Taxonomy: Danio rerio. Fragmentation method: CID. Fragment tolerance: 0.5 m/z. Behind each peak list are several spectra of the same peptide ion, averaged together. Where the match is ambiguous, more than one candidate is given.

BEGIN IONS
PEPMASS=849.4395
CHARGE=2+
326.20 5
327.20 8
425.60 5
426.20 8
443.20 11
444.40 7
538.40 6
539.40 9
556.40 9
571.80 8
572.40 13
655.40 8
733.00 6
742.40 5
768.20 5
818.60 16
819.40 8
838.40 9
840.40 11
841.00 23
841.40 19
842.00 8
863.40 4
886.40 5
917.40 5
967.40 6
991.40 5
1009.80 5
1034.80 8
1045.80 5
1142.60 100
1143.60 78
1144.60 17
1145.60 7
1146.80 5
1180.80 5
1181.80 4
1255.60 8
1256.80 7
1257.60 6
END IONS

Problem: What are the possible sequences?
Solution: NTQVIPQVYHQQSR
Reliability: near certain
Not ruled out: n/a

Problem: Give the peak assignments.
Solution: b3-H2O at 326.20, b3-NH3 at 327.20, b4-NH3 at 426.20, b4 at 443.20, b5-H2O at 538.40, b5-NH3 at 539.40, b5 at 556.40, y9²⁺ at 571.80, y5 at 655.40, y12-H2O²⁺ at 733.00, y6 at 818.60, y6+i at 819.40, precursor-H2O²⁺ at 840.40, precursor-NH3²⁺ at 841.40, b8-NH3 at 863.40, y7 at 917.40, y9 at 1142.60, y9+i at 1143.60, b10 at 1180.80, b10+i at 1181.80, y10 at 1255.60

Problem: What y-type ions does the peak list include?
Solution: y5, y6, y7, y9 and y10.